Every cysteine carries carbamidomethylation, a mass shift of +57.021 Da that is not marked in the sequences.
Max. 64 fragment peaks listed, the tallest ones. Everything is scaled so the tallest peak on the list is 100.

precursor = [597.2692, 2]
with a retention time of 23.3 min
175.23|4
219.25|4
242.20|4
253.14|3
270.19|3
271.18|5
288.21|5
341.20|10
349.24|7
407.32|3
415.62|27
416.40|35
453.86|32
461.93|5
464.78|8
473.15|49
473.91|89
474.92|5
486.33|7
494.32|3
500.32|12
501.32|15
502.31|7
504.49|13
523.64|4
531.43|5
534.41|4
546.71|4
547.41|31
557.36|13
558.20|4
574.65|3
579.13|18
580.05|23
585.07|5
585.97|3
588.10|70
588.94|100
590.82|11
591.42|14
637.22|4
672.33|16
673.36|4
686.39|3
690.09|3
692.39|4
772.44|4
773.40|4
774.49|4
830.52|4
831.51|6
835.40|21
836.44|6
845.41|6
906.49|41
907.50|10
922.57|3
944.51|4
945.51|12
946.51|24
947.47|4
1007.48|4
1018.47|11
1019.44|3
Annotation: 588.10 precursor-H2O++ | 906.49 y8 | 453.86 y8++ | 835.40 y7 | 672.33 y6 | 557.36 y5 | 504.49 y9++ or b4-H2O | 907.50 y8 isotope | 341.20 b3-H2O | 486.33 y4 | 349.24 y3 | 845.41 b7 | 836.44 y7 isotope | 288.21 b2 | 673.36 y6 isotope | 1007.48 y9 | 558.20 y5 isotope | 175.23 y1 | 637.22 b5 | 270.19 b2-H2O | 494.32 a4
Peptide: WTAYDAHSSR
Match probability: 99%
Mass error: -1.9 ppm
Explained intensity: 32%
Backbone bonds with an ion: 8 of 9
From protein: V-type proton ATPase 116 kDa subunit a 1 (Atp6v0a1, Q9Z1G4)
Protein's organism: Mus musculus
Observed mass: 1192.524 Da
Residues the ladder does not order: none

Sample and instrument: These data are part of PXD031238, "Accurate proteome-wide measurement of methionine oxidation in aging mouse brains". Organism: Mus musculus. Experimental condition: strain: C57BL/6; material: brain cortex. Protease: trypsin. Acquired on Orbitrap Fusion Lumos with CID. Fragment masses are of low resolution, good to about 0.5 m/z.